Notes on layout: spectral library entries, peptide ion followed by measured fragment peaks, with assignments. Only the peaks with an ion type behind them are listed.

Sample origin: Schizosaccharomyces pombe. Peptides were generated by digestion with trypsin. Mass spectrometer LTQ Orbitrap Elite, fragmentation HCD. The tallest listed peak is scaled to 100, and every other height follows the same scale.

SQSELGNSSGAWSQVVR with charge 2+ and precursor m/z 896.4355
175.12 27 y1
199.07 6 b2-NH3
216.10 54 b2
217.08 7 internal SE
274.19 19 y2
285.12 6 b3-H2O
303.13 15 b3
330.17 15 internal SEL
373.25 14 y3
414.16 28 b4-H2O
432.17 38 b4
501.31 11 y4
517.26 11 a5
527.24 17 b5-H2O
545.26 28 b5
584.27 8 b6-H2O
588.35 39 y5
602.28 9 b6
680.85 8 y13++
699.29 9 b7-NH3
716.32 11 b7
745.37 5 y14++
774.42 37 y6
779.88 5 y15-H2O++
780.38 9 y15-NH3++
785.34 5 b8-H2O
786.33 7 b8-NH3
788.89 18 y15++
789.39 20 y15++ iso1
803.35 11 b8
845.46 10 y7
872.37 5 b9-H2O
873.36 5 b9-NH3
887.43 28 prec-H2O++
887.93 48 prec-NH3++
902.48 36 y8
989.52 45 y9
1018.45 8 b11
1076.55 50 y10
1187.50 5 b12-NH3
1190.59 27 y11
1204.53 8 b12
1230.59 13 y12-NH3
1247.61 100 y12
1360.69 41 y13
1489.74 11 y14
1576.76 19 y15
1577.77 28 y15 iso1
Confidence: 99%

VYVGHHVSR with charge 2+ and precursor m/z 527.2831
136.08 24 immonium Y
167.09 1 internal GH-CO
175.12 8 y1
195.09 2 internal GH
235.14 78 a2
249.64 2 y4++
262.15 13 y2
263.14 80 b2
318.17 20 y5++
320.16 2 internal YVG
337.68 1 y6-H2O++
346.68 31 y6++
361.22 15 y3
362.21 8 b3
387.21 2 y7-H2O++
387.71 2 b7-H2O++
396.22 100 y7++
419.23 3 b4
469.24 1 y8-NH3++
477.75 77 y8++
498.28 45 y4
518.28 29 prec-H2O++
556.29 9 b5
635.34 17 y5
675.33 2 b6-H2O
692.36 94 y6
774.41 3 b7-H2O
791.43 87 y7
879.45 4 b8
954.49 14 y8
Confidence: 99%

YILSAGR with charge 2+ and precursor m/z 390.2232
136.08 34 immonium Y
175.12 2 y1
215.11 1 y2-NH3
249.16 63 a2
252.15 2 y5++
277.15 16 b2
303.18 3 y3
485.28 2 y5-H2O
486.27 1 y5-NH3
503.29 100 y5
616.38 10 y6
Confidence: 99%

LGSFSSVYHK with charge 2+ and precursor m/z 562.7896
120.08 14 immonium F
129.10 16 y1-H2O
147.11 14 y1
171.11 60 b2
258.14 47 b3
284.17 27 y2
468.73 45 y8-H2O++
477.74 61 y8++
497.25 16 y9-H2O++
506.24 48 y9++
553.79 63 prec-H2O++
633.33 28 y5
720.37 100 y6
867.43 45 y7
954.46 50 y8
978.44 15 b9
1011.48 73 y9
Confidence: 99%